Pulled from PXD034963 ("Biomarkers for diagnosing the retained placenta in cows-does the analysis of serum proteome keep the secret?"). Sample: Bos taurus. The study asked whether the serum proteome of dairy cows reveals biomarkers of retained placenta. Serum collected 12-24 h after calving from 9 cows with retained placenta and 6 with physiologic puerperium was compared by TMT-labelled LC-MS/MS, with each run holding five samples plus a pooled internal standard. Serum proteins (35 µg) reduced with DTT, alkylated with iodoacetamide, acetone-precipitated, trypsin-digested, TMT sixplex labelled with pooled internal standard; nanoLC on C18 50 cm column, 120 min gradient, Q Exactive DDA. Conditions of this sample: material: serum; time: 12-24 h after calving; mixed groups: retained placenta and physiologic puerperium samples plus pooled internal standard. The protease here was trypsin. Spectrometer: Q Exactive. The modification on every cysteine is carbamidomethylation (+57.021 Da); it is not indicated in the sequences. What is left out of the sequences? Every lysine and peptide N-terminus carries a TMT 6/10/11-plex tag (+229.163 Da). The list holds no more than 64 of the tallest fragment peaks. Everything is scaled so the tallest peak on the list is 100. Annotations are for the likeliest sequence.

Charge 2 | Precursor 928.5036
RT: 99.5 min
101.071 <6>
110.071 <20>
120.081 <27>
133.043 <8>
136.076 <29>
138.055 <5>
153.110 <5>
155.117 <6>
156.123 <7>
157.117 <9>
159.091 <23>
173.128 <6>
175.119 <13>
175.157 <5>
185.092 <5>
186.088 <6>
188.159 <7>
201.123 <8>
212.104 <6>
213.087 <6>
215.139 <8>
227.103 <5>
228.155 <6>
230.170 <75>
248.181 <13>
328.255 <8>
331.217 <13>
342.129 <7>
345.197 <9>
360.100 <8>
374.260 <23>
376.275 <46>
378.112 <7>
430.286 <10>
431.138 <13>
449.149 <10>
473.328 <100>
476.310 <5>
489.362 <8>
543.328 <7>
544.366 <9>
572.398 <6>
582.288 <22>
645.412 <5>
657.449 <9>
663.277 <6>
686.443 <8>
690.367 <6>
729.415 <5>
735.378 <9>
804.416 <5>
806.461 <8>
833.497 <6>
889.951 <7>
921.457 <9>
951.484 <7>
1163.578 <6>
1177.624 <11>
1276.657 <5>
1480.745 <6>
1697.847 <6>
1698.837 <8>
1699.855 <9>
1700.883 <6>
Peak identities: no ion series assigned
What it could be: unidentified
Precursor neutral mass: 1854.993 Da